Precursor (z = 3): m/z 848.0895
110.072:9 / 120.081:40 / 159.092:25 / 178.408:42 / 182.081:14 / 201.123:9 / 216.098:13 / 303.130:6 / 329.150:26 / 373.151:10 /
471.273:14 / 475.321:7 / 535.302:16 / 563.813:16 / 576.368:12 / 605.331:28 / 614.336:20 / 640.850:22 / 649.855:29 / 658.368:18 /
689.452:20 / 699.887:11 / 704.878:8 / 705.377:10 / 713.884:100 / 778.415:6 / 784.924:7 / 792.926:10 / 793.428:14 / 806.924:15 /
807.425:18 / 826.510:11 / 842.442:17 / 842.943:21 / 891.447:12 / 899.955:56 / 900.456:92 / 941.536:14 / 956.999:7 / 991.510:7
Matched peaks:
m/z 182.081: y1
m/z 329.150: y2
m/z 475.321: b2
m/z 576.368: b3
m/z 689.452: b4
m/z 826.510: b5
m/z 941.536: b6
m/z 471.273: b6^2
m/z 535.302: b7^2
m/z 563.813: b8^2
m/z 614.336: b9^2
m/z 649.855: b10^2
m/z 713.884: b11^2
m/z 806.924: b12^2
m/z 842.442: b13^2
m/z 899.955: b14^2
m/z 605.331: b9-H2O^2
m/z 640.850: b10-H2O^2
m/z 704.878: b11-H2O^2
m/z 705.377: b11-NH3^2
m/z 891.447: b14-NH3^2
m/z 991.510: b16-NH3^2
m/z 201.123: VT internal
m/z 216.098: SQ internal
m/z 303.130: SSQ internal
m/z 373.151: WAD internal
m/z 110.072: H immonium
m/z 120.081: F immonium
m/z 159.092: W immonium
m/z 807.425: b12^2 isotope
m/z 842.943: b13^2 isotope
m/z 900.456: b14^2 isotope
Candidate peptides:
1) (tmtpro)-AVTLHDQGTAQWADLSSQFY (99%)
Chemical formula: C108[13C]7H169N27[15N]2O36
Theoretical neutral mass: 2541.2461 Da
Precursor error: +0.2 ppm
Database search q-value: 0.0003
Protein: Ubiquitin-like modifier-activating enzyme 1 (UBA1, P22314)
Position in protein: 98-117
Neutral mass: 2541.247 Da
Order taken from the database: A1-V2, L15-Q18

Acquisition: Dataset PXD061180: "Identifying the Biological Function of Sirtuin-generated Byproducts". Source species: Homo sapiens. The protease here was trypsin. MS instrument: Orbitrap Fusion Lumos | fragmentation: HCD.